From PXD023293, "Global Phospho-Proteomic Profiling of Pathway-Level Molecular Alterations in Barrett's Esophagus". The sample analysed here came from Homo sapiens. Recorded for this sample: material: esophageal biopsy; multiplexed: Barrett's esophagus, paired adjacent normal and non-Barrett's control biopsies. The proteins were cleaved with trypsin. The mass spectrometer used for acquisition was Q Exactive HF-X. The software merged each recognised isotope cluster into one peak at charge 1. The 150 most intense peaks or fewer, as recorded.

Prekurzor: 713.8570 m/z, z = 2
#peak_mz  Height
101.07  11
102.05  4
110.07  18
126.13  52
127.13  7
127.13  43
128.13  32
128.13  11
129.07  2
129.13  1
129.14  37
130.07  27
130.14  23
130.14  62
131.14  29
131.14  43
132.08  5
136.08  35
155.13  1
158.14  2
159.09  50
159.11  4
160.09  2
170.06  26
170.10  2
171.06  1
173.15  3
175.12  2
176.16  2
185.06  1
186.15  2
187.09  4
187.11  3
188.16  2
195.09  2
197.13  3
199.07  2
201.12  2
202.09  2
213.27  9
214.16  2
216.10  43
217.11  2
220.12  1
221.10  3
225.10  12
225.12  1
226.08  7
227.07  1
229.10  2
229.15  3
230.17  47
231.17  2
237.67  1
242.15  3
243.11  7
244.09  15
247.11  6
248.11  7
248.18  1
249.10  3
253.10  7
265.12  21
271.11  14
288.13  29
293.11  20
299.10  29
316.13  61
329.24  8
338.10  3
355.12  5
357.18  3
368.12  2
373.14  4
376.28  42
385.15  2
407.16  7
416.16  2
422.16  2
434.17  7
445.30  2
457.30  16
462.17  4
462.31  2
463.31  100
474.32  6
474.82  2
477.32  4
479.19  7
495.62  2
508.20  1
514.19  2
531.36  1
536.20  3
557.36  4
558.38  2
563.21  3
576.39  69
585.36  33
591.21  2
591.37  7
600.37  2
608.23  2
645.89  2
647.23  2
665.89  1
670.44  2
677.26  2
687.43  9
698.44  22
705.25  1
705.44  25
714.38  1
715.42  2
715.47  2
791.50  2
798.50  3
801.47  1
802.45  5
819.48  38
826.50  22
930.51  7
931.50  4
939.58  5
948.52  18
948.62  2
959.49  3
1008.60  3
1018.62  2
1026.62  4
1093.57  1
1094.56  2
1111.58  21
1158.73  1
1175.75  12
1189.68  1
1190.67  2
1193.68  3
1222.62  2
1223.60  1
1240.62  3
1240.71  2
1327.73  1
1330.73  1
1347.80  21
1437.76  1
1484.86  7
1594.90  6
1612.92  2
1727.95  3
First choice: WEYENELSK[TMT6plex]
Confidence: high, 99%
Alternative assignments: none
Modified residues: a TMT 6/10/11-plex tag on K9
Molecular formula: C62[13C]4H96N13[15N]O21
Error: +1.1 ppm
Protein: Desmoplakin (DSP, P15924)
Residues: 1342-1350
Protein's organism: Homo sapiens
Order not fixed by the main ion series: none
Ion assignments: 102.05: imm. E; 126.13: tag reporter; 127.13: tag reporter; 127.13: tag reporter; 128.13: tag reporter; 128.13: tag reporter; 129.13: tag reporter; 129.14: tag reporter; 130.14: tag reporter; 130.14: tag reporter; 131.14: tag reporter; 131.14: tag reporter; 136.08: imm. Y; 159.09: imm. W; 160.09: imm. W 13C; 201.12: internal LS; 226.08: internal EN-H2O; 230.17: intact tag; 231.17: intact tag 13C; 244.09: internal EN; 265.12: internal EY-CO; 288.13: a2+; 293.11: internal EY; 316.13: b2+; 355.12: internal ENE-H2O; 357.18: internal NEL; 373.14: internal ENE; 376.28: y1+; 407.16: internal YEN; 422.16: internal EYE; 445.30: y2-H2O+; 463.31: y2+; 479.19: b3+; 536.20: internal EYEN; 558.38: y3-H2O+; 576.39: y3+; 608.23: b4+; 687.43: y4-H2O+; 705.25: b5-NH3+; 705.44: y4+; 801.47: y5-H2O+; 802.45: y5-NH3+; 819.48: y5+; 930.51: y6-H2O+; 931.50: y6-NH3+; 948.52: y6+; 1093.57: y7-H2O+; 1094.56: y7-NH3+; 1111.58: y7+; 1222.62: y8-H2O+; 1223.60: y8-NH3+; 1240.62: y8+